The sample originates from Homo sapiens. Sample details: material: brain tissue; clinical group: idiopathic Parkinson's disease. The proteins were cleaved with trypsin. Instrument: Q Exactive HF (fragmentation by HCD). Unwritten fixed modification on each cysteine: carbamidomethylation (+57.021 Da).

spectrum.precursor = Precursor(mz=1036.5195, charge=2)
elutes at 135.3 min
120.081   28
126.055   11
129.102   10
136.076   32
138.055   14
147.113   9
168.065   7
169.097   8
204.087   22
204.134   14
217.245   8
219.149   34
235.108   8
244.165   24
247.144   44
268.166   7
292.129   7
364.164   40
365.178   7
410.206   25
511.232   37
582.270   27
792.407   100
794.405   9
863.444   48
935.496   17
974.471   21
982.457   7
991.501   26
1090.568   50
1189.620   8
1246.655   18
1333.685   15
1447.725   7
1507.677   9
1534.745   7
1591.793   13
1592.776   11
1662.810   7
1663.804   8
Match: FVYAGSNSGVVQAPLAFCGK
Match probability: 99%
Close rivals: none in contention
Monoisotopic mass: 2071.0197 Da; Explained intensity: 82%; Backbone bonds with an ion: 17 of 19; Taxon: Homo sapiens; Observed mass: 2071.024 Da
Peaks accounted for: y1 (147.113), y2 (204.134), y3 (364.164), y4 (511.232), y5 (582.270), y7 (792.407), y8 (863.444), y9 (991.501), y10 (1090.568), y11 (1189.620), y12 (1246.655), y13 (1333.685), y14 (1447.725), y15 (1534.745), y16 (1591.793), y17 (1662.810), b2 (247.144), b3 (410.206), b10 (982.457), y1-H2O (129.102), y9-NH3 (974.471), a2 (219.149), internal AP (169.097), internal YA (235.108), internal YAG (292.129), immonium F (120.081), immonium Y (136.076), y17 isotope (1663.804)